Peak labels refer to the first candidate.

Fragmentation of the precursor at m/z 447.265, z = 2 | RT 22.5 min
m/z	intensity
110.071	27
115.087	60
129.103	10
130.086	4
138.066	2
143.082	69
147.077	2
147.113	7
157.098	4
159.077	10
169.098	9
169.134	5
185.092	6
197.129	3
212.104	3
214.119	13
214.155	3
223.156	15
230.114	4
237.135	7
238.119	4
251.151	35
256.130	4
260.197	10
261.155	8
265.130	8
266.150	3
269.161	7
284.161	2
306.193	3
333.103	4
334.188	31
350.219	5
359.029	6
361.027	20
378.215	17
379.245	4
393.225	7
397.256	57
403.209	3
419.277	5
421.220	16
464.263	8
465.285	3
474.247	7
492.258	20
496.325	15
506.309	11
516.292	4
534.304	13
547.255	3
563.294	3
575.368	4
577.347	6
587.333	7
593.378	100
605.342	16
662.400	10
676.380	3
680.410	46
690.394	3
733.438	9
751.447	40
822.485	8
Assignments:
147.113  y1
260.197  y2
397.256  y3
496.325  y4
593.378  y5
680.410  y6
751.447  y7
822.485  y8
143.082  b2
214.119  b3
129.103  y1-H2O
130.086  y1-NH3
379.245  y3-H2O
662.400  y6-H2O
733.438  y7-H2O
115.087  a2
157.098  internal-SP-CO
159.077  internal-AS
169.134  internal-PV-CO
185.092  internal-SP
197.129  internal-PV
212.104  internal-AAS-H2O
223.156  internal-HL-CO
230.114  internal-AAS
237.135  internal-VH
238.119  internal-ASP-H2O
251.151  internal-HL
256.130  internal-ASP
266.150  internal-SPV-H2O
284.161  internal-SPV
334.188  internal-PVH
350.219  internal-VHL
421.220  internal-SPVH
110.071  Imm-H
Proposed sequence: AAASPVHLK
Probability: 99%
Modifications: none | Chemical formula: C40H68N12O11 | Calculated mass: 892.5131 Da | Share of listed intensity explained: 75% | Backbone bonds with an ion: 8 of 8 | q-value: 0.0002 | Source protein: B-cell CLL/lymphoma 9 protein (BCL9, O00512) | Residues: 914-922 | Species: Homo sapiens | Neutral mass: 892.515 Da | Order not fixed by the main ion series: none

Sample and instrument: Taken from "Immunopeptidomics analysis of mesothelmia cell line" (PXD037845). The sample analysed here came from Homo sapiens. Sample preparation did not include digestion with a protease. Acquisition was done on Orbitrap Fusion.